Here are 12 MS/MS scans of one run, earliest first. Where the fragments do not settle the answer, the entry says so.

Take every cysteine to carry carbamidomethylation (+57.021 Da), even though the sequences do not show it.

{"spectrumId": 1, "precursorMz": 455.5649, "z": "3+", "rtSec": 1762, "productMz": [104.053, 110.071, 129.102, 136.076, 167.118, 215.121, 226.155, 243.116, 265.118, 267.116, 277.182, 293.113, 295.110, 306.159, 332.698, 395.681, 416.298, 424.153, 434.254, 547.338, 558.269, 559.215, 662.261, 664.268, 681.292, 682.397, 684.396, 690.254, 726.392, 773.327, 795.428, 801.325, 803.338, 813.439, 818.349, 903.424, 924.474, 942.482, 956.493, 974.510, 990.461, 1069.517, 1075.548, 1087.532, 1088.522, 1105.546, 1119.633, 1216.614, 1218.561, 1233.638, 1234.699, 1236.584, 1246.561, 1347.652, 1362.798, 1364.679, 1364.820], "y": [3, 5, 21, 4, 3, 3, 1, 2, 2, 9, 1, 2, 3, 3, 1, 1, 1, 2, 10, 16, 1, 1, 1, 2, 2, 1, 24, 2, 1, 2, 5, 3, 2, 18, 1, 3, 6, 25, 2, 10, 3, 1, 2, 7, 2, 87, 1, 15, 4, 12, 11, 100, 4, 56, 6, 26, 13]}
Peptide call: KMYEEHLKRM, probability 99%
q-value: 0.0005
Protein: Enhancer of rudimentary homolog (ERH, P84090)
Protein's organism: Homo sapiens
Annotation:
y(2): 306.16
y(3): 434.25
y(4): 547.34
y(5): 684.40
y(6): 813.44
y(7): 942.48
y(8): 1105.55
y(9): 1236.58
b(5): 681.29
b(6): 818.35
y(6)-H2O: 795.43
y(7)-H2O: 924.47
y(8)-H2O: 1087.53
y(8)-NH3: 1088.52
b(2)-NH3: 243.12
b(5)-NH3: 664.27
b(6)-NH3: 801.33
p: 1364.68
internal YE-CO: 265.12
internal MY-CO: 267.12
internal YE: 293.11
internal MY: 295.11
internal MYE: 424.15
internal YEEH: 559.22
imm M: 104.05
imm H: 110.07
imm Y: 136.08

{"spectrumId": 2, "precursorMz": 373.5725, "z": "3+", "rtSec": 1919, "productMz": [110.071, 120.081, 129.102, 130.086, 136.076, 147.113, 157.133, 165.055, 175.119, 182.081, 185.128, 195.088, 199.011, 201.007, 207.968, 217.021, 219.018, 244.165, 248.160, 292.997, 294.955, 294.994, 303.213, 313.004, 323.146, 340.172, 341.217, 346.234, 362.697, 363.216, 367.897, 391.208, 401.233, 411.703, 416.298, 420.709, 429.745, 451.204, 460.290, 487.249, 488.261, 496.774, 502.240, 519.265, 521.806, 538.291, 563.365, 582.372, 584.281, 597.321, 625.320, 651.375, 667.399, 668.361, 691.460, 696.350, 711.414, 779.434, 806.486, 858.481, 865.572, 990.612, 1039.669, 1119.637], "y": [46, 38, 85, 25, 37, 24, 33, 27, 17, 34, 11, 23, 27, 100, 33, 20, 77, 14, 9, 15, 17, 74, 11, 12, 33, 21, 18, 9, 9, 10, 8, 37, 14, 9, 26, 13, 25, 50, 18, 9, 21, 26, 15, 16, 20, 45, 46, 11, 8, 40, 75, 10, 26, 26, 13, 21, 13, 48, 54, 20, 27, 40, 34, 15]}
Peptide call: KALDKFLKR, probability 99%
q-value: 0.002
Protein: Sorting nexin-30 (SNX30, Q5VWJ9)
Protein's organism: Homo sapiens
Annotation:
y(1): 175.12
y(2): 303.21
y(3): 416.30
y(4): 563.37
y(5): 691.46
y(5)(2+): 346.23
y(6): 806.49
y(7)(2+): 460.29
y(8): 990.61
p-NH3(3+): 367.90
imm F: 120.08

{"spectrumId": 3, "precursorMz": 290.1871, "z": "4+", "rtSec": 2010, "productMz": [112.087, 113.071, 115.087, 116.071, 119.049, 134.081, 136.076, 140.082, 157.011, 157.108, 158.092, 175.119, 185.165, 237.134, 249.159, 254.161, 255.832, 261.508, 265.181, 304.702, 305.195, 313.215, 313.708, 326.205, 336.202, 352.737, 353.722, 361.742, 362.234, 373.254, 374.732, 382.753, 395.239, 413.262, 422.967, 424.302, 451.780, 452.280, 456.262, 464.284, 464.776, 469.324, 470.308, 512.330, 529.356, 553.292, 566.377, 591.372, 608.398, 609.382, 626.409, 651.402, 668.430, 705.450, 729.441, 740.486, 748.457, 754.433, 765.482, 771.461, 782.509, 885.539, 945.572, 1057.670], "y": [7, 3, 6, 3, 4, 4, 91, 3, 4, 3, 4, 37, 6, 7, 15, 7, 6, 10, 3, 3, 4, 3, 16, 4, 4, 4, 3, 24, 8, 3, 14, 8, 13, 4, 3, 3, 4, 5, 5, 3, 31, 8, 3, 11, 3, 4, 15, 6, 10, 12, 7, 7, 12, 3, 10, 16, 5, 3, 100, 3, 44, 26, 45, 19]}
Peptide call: not identified

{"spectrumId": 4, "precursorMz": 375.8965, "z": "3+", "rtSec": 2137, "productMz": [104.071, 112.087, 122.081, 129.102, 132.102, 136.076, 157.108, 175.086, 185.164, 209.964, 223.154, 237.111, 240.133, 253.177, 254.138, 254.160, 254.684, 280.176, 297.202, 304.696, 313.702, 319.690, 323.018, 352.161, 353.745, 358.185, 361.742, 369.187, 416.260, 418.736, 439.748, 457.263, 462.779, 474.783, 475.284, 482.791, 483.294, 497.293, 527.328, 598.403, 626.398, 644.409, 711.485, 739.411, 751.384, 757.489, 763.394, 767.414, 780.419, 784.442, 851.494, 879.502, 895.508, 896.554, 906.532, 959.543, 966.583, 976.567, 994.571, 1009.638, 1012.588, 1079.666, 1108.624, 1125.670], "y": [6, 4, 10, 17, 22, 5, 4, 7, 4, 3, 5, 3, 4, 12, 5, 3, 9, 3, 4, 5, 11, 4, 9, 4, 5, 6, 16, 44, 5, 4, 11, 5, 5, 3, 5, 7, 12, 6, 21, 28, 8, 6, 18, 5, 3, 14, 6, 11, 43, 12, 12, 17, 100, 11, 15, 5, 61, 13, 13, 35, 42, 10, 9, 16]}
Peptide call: RPDLREKVI, probability 99%
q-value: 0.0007
Protein: 26S proteasome non-ATPase regulatory subunit 6 (PSMD6, Q15008)
Protein's organism: Homo sapiens
Annotation:
y(1): 132.10
y(5): 644.41
y(6): 757.49
b(2): 254.16
b(3): 369.19
b(5)(2+): 319.69
b(6): 767.41
b(7): 895.51
b(8): 994.57
y(5)-H2O: 626.40
y(5)-H2O(2+): 313.70
b(3)-NH3: 352.16
b(7)-NH3(2+): 439.75
b(8)-H2O: 976.57
a(8): 966.58
p: 1125.67
internal LREK: 527.33
internal PDLREK: 739.41
imm R-NH3: 112.09

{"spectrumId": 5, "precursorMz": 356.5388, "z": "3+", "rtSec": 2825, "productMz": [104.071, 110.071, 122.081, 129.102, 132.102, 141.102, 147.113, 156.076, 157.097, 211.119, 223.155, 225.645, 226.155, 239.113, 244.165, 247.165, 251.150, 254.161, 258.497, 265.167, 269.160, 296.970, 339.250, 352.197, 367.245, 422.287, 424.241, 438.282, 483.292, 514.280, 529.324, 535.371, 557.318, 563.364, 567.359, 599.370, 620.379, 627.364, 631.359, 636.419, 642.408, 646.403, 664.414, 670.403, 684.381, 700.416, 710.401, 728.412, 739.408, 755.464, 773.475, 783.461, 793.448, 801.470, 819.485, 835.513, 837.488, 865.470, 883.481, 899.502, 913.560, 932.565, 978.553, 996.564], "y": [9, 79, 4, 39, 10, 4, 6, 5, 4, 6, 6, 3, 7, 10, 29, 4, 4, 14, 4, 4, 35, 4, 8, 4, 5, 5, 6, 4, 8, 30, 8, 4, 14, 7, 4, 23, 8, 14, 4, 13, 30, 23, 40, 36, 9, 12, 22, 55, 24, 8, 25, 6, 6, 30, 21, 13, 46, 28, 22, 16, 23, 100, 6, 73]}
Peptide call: APRLM(ox)ITHI, probability 99%
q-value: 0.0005
Protein: Structural maintenance of chromosomes protein 4 (SMC4, Q9NTJ3)
Protein's organism: Homo sapiens
Annotation:
y(1): 132.10
y(2): 269.16
y(4): 483.29
y(8): 996.56
b(4): 438.28
y(2)-H2O: 251.15
y(3)-H2O: 352.20
y(7)-CH4SO: 835.51
y(8)-CH4SO: 932.57
y(8)-H2O: 978.55
a(2): 141.10
internal PRL: 367.25
internal PRLM(ox): 514.28
internal PRLM(ox)I: 627.36
internal PRLM(ox)IT: 728.41
imm H: 110.07

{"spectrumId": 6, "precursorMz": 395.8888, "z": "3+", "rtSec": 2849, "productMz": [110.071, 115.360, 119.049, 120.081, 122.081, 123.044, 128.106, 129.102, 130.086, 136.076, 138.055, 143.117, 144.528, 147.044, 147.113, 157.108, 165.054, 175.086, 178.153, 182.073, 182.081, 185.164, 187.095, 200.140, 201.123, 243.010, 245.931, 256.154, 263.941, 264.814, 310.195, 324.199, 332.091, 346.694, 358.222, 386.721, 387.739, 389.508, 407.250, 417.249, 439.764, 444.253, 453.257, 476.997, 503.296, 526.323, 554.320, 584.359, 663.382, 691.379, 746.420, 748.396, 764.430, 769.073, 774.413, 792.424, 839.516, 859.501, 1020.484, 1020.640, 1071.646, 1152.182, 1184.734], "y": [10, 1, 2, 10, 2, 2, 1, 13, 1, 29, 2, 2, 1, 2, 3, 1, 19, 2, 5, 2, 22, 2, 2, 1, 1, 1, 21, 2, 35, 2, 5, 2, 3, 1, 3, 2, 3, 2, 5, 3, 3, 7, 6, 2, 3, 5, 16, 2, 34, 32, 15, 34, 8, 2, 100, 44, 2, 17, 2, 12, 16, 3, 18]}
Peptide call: RIHFHTLVY, probability 99%
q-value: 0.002
Protein: ADP-dependent glucokinase (ADPGK, Q9BRR6)
Protein's organism: Homo sapiens
Annotation:
y(1): 182.08
b(3): 407.25
b(4): 554.32
b(5): 691.38
b(6): 792.42
b(7)(2+): 453.26
b(6)-H2O: 774.41
b(7)-H2O(2+): 444.25
a(4): 526.32
a(5): 663.38
a(6): 764.43
imm H: 110.07
imm F: 120.08
imm Y: 136.08

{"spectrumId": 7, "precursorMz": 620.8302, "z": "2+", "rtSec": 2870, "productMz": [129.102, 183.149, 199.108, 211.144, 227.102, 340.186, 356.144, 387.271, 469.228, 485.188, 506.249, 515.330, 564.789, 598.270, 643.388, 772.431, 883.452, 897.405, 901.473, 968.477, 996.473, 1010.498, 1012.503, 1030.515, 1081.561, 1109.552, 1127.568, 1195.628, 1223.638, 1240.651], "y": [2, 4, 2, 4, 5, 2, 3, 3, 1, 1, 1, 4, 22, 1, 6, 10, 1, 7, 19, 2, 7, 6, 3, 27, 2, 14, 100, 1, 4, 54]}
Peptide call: LPEEEQQRVL, probability 99%
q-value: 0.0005
Protein: Nucleolar transcription factor 1 (UBTF, P17480)
Protein's organism: Homo sapiens
Annotation:
y(3): 387.27
y(4): 515.33
y(5): 643.39
y(6): 772.43
y(7): 901.47
y(8): 1030.52
y(9): 1127.57
b(2): 211.14
b(3): 340.19
b(4): 469.23
b(5): 598.27
b(8): 1010.50
b(9): 1109.55
y(8)-H2O: 1012.50
a(2): 183.15
a(9): 1081.56
p: 1240.65
internal PE-CO: 199.11
internal PE: 227.10
internal PEE: 356.14
internal PEEE: 485.19

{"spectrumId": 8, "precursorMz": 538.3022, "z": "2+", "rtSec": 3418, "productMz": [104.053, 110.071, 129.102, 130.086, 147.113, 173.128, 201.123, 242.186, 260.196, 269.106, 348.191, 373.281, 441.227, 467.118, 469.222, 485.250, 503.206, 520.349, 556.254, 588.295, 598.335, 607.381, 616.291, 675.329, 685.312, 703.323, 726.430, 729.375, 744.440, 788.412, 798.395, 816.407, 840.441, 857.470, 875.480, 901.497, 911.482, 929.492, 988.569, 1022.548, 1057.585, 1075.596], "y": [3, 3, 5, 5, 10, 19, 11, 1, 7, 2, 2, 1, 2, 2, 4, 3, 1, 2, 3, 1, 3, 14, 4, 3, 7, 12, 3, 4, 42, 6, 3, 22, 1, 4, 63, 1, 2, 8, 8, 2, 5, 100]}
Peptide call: SLMHSFILK, probability 99%
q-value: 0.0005
Protein: Dynein light chain roadblock-type 1 (DYNLRB1, Q9NP97)
Protein's organism: Homo sapiens
Annotation:
y(1): 147.11
y(2): 260.20
y(3): 373.28
y(4): 520.35
y(5): 607.38
y(6): 744.44
y(7): 875.48
y(8): 988.57
b(2): 201.12
b(4): 469.22
b(5): 556.25
b(6): 703.32
b(7): 816.41
b(8): 929.49
y(1)-H2O: 129.10
y(1)-NH3: 130.09
y(2)-H2O: 242.19
y(6)-H2O: 726.43
y(7)-H2O: 857.47
b(6)-H2O: 685.31
b(7)-H2O: 798.40
b(8)-H2O: 911.48
a(2): 173.13
a(4): 441.23
a(6): 675.33
a(7): 788.41
a(8): 901.50
p: 1075.60
internal MH: 269.11
internal SFI: 348.19
internal HSFI: 485.25
internal MHSF: 503.21
imm M: 104.05
imm H: 110.07

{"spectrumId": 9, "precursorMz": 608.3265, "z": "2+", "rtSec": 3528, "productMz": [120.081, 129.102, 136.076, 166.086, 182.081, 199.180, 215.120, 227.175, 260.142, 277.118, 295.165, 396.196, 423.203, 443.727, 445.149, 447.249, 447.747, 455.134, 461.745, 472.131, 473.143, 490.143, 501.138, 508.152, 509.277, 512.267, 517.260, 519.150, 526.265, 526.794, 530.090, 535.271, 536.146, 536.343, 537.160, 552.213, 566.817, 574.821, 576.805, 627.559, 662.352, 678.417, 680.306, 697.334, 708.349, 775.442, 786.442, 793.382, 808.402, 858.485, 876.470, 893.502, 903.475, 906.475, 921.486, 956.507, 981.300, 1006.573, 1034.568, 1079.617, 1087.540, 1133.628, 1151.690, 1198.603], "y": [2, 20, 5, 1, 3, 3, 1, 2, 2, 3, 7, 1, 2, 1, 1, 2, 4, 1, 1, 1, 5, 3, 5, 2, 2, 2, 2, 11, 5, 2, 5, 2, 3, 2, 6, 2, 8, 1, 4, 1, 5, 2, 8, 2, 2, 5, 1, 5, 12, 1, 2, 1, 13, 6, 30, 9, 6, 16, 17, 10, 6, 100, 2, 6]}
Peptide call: KMYDAAKLLY, probability 99%
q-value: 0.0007
Protein: Clathrin heavy chain 1 (CLTC, Q00610)
Protein's organism: Homo sapiens
Annotation:
y(1): 182.08
y(2): 295.17
y(4): 536.34
y(6): 678.42
y(8): 956.51
y(9): 1087.54
b(2): 260.14
b(3): 423.20
b(6): 680.31
b(7): 808.40
b(8): 921.49
b(9): 1034.57
y(9)-H2O(2+): 535.27
b(8)-H2O: 903.48
b(9)-NH3(2+): 509.28
a(9): 1006.57
imm Y: 136.08

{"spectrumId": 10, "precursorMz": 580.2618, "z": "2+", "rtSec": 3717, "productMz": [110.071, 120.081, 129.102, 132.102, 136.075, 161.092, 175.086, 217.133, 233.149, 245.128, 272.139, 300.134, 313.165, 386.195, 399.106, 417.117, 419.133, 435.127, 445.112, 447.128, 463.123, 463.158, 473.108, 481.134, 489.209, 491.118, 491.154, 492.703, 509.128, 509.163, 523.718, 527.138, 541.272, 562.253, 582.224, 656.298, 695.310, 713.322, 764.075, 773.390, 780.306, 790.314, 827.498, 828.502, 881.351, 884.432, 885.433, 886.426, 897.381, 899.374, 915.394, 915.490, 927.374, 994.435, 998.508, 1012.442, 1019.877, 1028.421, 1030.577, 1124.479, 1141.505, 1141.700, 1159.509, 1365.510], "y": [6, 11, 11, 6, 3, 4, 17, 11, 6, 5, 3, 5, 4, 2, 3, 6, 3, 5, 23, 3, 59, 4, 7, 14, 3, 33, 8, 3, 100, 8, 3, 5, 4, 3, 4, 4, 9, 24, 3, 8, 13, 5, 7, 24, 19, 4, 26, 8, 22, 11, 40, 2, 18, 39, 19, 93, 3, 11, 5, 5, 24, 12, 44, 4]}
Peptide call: YPWGDGNHTL, probability 90%
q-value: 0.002
Protein: Cytochrome c oxidase subunit 6A2, mitochondrial (COX6A2, Q02221)
Protein's organism: Homo sapiens
Annotation:
y(1): 132.10
y(2): 233.15
y(5): 541.27
y(6): 656.30
y(7): 713.32
b(7): 790.31
b(8): 927.37
b(9): 1028.42
y(7)-H2O: 695.31
a(8): 899.37
p: 1159.51
imm H: 110.07
imm Y: 136.08

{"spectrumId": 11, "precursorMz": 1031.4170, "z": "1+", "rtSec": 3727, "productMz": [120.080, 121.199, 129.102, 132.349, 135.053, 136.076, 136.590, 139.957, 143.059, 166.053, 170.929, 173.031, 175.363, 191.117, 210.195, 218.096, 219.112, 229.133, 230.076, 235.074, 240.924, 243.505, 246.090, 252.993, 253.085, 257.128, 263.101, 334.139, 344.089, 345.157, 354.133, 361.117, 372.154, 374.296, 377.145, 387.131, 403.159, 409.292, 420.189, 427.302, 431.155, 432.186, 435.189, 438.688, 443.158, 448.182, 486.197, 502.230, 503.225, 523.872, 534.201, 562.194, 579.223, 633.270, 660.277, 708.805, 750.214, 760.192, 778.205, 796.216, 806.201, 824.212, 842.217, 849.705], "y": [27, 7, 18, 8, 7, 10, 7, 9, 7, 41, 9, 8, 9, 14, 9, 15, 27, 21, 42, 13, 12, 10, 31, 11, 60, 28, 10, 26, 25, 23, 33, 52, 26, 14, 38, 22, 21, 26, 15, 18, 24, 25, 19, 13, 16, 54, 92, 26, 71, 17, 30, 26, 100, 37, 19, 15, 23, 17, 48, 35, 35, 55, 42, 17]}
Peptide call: AFDNMVTSM(ox), probability 99%
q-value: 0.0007
Protein: Trafficking protein particle complex subunit 2-like protein (TRAPPC2L, Q9UL33)
Protein's organism: Homo sapiens
Annotation:
y(1): 166.05
y(2): 253.09
y(3): 354.13
b(2): 219.11
b(3): 334.14
b(4): 448.18
b(5): 579.22
y(2)-H2O: 235.07
y(4)-H2O: 435.19
b(4)-NH3: 431.16
b(5)-NH3: 562.19
b(6)-H2O: 660.28
a(2): 191.12
a(4): 420.19
internal NMV: 345.16
internal DNM: 361.12
internal FDN: 377.15
imm F: 120.08

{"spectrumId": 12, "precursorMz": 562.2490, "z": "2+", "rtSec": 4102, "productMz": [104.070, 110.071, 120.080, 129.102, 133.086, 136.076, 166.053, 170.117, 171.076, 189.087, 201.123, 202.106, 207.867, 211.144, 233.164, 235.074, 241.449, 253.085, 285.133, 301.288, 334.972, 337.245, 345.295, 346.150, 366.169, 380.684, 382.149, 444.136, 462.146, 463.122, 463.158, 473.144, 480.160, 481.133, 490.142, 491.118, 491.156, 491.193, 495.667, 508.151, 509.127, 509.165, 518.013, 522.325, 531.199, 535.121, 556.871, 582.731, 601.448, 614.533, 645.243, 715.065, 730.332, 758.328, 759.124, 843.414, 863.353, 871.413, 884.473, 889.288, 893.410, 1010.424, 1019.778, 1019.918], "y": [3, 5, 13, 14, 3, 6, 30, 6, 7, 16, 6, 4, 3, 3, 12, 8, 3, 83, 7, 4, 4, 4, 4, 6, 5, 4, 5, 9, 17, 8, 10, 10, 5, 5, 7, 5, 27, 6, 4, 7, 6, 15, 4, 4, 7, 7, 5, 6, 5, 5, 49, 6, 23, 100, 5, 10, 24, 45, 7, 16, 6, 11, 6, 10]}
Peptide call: HFDMNIISM(ox), probability 99%
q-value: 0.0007
Protein: Zinc finger protein 160 (ZNF160, Q9HCG1)
Protein's organism: Homo sapiens
Annotation:
y(1): 166.05
y(2): 253.09
y(3): 366.17
b(2): 285.13
b(4): 531.20
b(5): 645.24
b(6): 758.33
b(7): 871.41
y(2)-CH4SO: 189.09
y(2)-H2O: 235.07
b(3)-H2O: 382.15
a(6): 730.33
a(7): 843.41
internal IS: 201.12
imm H: 110.07
imm F: 120.08

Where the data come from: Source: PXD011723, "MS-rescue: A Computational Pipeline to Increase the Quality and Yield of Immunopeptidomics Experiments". Taxon: Homo sapiens. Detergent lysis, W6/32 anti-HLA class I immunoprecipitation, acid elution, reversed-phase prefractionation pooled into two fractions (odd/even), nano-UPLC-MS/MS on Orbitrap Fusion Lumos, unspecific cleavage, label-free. No protease step here; the peptides were measured undigested. What were the spectra measured on? Orbitrap Fusion Lumos.